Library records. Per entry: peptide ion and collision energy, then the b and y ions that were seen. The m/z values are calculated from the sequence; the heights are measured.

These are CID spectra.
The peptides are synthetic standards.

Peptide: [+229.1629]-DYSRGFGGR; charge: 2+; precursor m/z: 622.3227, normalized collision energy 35
247.1295|1 <y5(2+)>
289.1619|1 <y3>
345.1971|26 <b1>
368.6961|1 <y7(2+)>
376.2004|4 <b4(2+)>
436.2303|3 <y4>
450.2278|100 <y8(2+)>
478.2454|1 <b6(2+)>
493.2518|16 <y5>
506.7561|2 <b7(2+)>
508.2605|5 <b2>
535.2668|20 <b8(2+)>
595.2925|7 <b3>
649.3528|1 <y6>
736.3849|1 <y7>
751.3936|6 <b4>
899.4482|16 <y8>
955.4835|1 <b6>
1069.5264|9 <b8>

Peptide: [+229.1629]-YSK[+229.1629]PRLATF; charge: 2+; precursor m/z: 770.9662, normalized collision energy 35
267.1339|2 <y2>
393.2336|30 <b1>
467.7917|2 <b4(2+)>
480.2656|15 <b2>
531.3371|13 <y7(2+)>
545.8423|65 <b5(2+)>
574.8531|15 <y8(2+)>
602.3843|20 <b6(2+)>
607.3562|7 <y5>
637.9029|69 <b7(2+)>
688.4268|58 <b8(2+)>
704.4090|100 <y6>
837.5234|59 <b3>
934.5762|3 <b4>
1061.6669|26 <y7>
1090.6774|1 <b5>
1148.6989|74 <y8>
1203.7614|2 <b6>
1274.7985|2 <b7>

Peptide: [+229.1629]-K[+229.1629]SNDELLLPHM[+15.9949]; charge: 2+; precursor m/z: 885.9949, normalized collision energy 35
400.1649|33 <y3>
629.8740|22 <b7(2+)>
686.4160|22 <b8(2+)>
803.4719|100 <b10(2+)>
868.4597|22 <y7>
903.5300|22 <b4>
1258.7407|22 <b7>
1371.8248|100 <b8>

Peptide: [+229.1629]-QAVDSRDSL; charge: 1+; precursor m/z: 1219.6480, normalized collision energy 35
358.2288|1 <b1>
429.2659|4 <b2>
490.2620|1 <y4>
528.3343|8 <b3>
577.2940|100 <y5>
643.3613|27 <b4>
692.3210|6 <y6>
730.3933|3 <b5>
791.3893|2 <y7>
862.4265|5 <y8>
886.4944|12 <b6>
1001.5214|41 <b7>
1088.5533|8 <b8>

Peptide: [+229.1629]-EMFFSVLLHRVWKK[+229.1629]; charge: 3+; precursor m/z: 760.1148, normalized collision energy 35
359.2128|8 <b1>
376.2757|15 <y1>
473.3134|12 <y5(2+)>
490.2533|8 <b2>
598.3849|78 <y7(2+)>
637.3217|3 <b3>
654.9269|5 <y8(2+)>
667.3624|3 <b9(2+)>
690.4500|5 <y3>
704.4611|5 <y9(2+)>
745.4130|30 <b10(2+)>
747.9772|15 <y10(2+)>
789.5184|5 <y4>
794.9472|3 <b11(2+)>
871.4221|5 <b5>
887.9869|8 <b12(2+)>
895.0455|3 <y12(2+)>
945.6195|3 <y5>
952.0344|8 <b13(2+)>
960.5658|20 <y13(2+)>
1082.6785|8 <y6>
1083.5746|83 <b7>
1195.7626|100 <y7>
1196.6587|58 <b8>